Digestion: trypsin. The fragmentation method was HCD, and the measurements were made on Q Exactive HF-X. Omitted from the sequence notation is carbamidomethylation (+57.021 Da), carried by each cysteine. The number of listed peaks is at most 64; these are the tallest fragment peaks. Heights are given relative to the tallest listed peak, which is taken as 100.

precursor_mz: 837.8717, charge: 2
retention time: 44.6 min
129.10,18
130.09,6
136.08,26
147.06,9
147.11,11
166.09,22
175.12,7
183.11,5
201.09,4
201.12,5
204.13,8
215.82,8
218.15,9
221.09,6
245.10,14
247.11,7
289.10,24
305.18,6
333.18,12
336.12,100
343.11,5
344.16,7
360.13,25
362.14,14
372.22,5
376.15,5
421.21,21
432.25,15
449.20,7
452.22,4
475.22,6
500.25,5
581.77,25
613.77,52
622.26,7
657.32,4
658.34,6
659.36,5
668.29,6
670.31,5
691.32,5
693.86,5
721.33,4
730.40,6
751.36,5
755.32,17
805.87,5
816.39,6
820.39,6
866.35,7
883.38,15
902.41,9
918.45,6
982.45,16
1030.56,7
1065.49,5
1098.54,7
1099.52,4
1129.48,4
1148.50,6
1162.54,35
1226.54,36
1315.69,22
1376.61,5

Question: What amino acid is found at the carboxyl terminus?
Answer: K = lysine.

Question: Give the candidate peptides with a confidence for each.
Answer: YGDLPM[Oxidation]VQSSEM[Oxidation]TGK
Conf.: 0.99

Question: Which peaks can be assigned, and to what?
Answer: 129.10 = y1-H2O | 130.09 = y1-NH3 | 136.08 = Imm-Y | 147.11 = y1 | 204.13 = y2 | 221.09 = b2 | 245.10 = internal PM[Oxidation] | 247.11 = internal M[Oxidation]V | 305.18 = y3 | 336.12 = b3 | 344.16 = internal PM[Oxidation]V | 421.21 = a4 | 449.20 = b4 | 452.22 = y4 | 581.77 = y11-CH4SO^2 | 613.77 = y11^2 | 668.29 = y6 | 670.31 = y12^2 | 691.32 = y7-CH4SO | 755.32 = y7 | 805.87 = precursor-CH4SO^2 | 866.35 = y8-NH3 | 883.38 = y8 | 902.41 = b8-H2O | 918.45 = y9-CH4SO | 982.45 = y9 | 1065.49 = y10-CH4SO | 1129.48 = y10 | 1162.54 = y11-CH4SO | 1226.54 = y11

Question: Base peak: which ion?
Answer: The ion at m/z 336.12 is b3, corresponding to the first 3 residues (YGD), charge 1+.

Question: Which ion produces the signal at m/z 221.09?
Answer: The peak at m/z 221.09 is the ion b2, which here means the first 2 residues (YG), charge 1+.

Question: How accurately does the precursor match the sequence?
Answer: The theoretical m/z is 837.8711, which gives an error of +0.7 ppm.

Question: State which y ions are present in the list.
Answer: y1, y2, y3, y4, y6, y7, y8, y9, y10, y11 and y12.